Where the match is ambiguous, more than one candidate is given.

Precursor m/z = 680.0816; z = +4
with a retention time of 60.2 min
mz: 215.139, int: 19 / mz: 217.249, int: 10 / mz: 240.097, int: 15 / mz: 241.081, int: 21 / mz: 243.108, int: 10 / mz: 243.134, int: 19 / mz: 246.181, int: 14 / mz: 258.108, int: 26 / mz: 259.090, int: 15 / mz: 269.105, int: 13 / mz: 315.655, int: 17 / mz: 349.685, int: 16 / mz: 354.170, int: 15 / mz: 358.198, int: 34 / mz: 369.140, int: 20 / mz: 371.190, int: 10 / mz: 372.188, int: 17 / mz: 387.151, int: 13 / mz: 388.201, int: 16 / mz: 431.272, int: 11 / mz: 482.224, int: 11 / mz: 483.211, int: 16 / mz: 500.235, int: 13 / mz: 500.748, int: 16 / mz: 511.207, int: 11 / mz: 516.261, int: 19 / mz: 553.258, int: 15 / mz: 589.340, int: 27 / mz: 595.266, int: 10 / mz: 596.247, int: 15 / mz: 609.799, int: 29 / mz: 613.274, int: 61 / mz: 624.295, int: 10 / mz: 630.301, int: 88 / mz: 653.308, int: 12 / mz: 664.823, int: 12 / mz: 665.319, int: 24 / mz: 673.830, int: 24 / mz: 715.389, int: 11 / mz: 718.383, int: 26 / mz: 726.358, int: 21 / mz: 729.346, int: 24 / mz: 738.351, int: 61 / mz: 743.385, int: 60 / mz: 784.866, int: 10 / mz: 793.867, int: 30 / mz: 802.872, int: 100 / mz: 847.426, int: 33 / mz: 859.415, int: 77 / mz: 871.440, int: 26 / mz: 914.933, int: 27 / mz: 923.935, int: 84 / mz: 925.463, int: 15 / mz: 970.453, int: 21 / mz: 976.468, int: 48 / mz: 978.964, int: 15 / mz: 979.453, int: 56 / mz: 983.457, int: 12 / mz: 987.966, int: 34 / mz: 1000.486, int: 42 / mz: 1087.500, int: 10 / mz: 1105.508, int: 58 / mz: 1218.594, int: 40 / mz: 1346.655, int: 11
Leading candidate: KMQQNIQELEEQLEEEESARQK
P(correct): 99%
Elemental formula: C111H185N33O44S | Theoretical neutral mass: 2716.2974 Da | Mass error: -0.0 ppm | Intensity explained: 85% | Backbone bonds with an ion: 16 of 21 | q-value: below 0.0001 | Source protein: Myosin-9 (Myh9, Q8VDD5) | Protein positions: 940-961 | Species: Mus musculus | Neutral mass: 2716.297 Da | Residues whose order the peaks leave open: K1-Q3, S18-A19, R20-K22
Peak labels: 431.27: y3, 589.34: y5, 718.38: y6, 847.43: y7, 976.47: y8, 1105.51: y9, 553.26: y9++, 1218.59: y10, 609.80: y10++, 1346.66: y11, 673.83: y11++, 738.35: y12++, 802.87: y13++, 859.42: y14++, 923.94: y15++, 987.97: y16++, 388.20: b3, 516.26: b4, 630.30: b5, 315.66: b5++, 743.39: b6, 871.44: b7, 1000.49: b8, 500.75: b8++, 1087.50: y9-H2O, 664.82: y11-H2O++, 665.32: y11-NH3++, 729.35: y12-H2O++, 793.87: y13-H2O++, 914.93: y15-H2O++, 978.96: y16-H2O++, 979.45: y16-NH3++, 613.27: b5-NH3, 726.36: b6-NH3, 983.46: b8-NH3, 715.39: a6, 215.14: internal EL-CO, 240.10: internal QE-H2O, 241.08: internal EE-H2O, 243.11: internal QN, 243.13: internal EL, 258.11: internal QE, 259.09: internal EE, 369.14: internal EEQ-H2O, 371.19: internal IQE, 387.15: internal EEQ, 500.24: internal QELE

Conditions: Taxon: Mus musculus. Sample conditions: strain: NRAS-mutated mouse melanoma cells; material: cultured melanoma cells; medium: HAM F-12 with 10% fetal bovine serum; extract: anti-ARAF immunoprecipitation, on-bead tryptic digest. Enzymatic digestion was performed using trypsin. Spectra were acquired by HCD fragmentation; the instrument was Q Exactive HF-X.